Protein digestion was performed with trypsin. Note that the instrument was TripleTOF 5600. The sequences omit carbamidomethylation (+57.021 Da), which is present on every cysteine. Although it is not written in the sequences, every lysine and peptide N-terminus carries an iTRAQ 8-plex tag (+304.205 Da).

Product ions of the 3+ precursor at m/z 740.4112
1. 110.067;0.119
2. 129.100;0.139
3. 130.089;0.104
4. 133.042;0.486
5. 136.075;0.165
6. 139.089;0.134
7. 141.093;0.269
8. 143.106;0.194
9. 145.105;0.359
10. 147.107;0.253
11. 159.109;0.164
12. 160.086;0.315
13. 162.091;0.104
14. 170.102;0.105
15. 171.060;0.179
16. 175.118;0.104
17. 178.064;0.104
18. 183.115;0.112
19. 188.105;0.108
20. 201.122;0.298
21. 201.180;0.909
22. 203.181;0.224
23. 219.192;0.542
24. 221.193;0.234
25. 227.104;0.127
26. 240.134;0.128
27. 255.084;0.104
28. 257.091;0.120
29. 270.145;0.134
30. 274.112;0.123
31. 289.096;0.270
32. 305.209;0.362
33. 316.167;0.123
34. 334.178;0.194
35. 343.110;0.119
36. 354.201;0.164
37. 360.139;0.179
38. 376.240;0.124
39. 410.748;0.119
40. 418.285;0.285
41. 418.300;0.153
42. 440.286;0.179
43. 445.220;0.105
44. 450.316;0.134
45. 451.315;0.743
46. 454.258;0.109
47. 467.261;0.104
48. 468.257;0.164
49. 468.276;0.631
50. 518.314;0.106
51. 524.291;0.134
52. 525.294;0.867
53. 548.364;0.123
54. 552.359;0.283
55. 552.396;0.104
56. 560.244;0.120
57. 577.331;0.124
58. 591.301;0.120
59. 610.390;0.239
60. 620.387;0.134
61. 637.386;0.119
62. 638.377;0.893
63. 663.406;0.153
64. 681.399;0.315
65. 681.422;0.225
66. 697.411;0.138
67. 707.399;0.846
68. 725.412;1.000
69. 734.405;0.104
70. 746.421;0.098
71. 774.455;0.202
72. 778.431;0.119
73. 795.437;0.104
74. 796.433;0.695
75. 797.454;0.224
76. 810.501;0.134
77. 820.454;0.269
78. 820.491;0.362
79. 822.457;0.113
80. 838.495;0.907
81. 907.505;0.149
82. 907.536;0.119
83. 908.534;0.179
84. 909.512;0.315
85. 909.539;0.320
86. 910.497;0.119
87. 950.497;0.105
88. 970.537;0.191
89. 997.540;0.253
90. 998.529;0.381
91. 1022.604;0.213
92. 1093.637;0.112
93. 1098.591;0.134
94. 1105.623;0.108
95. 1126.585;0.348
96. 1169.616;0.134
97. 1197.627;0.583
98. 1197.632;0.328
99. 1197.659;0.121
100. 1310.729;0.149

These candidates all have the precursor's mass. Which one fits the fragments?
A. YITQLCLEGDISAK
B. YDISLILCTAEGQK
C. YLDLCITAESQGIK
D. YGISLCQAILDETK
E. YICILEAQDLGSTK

Best fit: D
Counting the matched b and y ions gives 2 for A, 2 for B, 2 for C, 16 for D and 3 for E.

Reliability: near certain, 99%
Fragment assignments: imm(C(cam)) at 133.042, imm(Y) at 136.075, int IS at 201.122, int CQ at 289.096, a1 at 440.286, y1 at 451.315, b1 at 468.276, b2 at 525.294, y2 at 552.359, a3 at 610.390, b3 at 638.377, y3-H2O at 663.406, y3 at 681.399, b4-H2O at 707.399, b4 at 725.412, precursor-H2O+++ at 734.405, y4-H2O at 778.431, y4 at 796.433, a5 at 810.501, b5-H2O at 820.491, b5 at 838.495, y5 at 909.512, a6 at 970.537, b6 at 998.529, y6 at 1022.604, y7 at 1093.637, a7 at 1098.591, b7 at 1126.585, b8 at 1197.627, b9 at 1310.729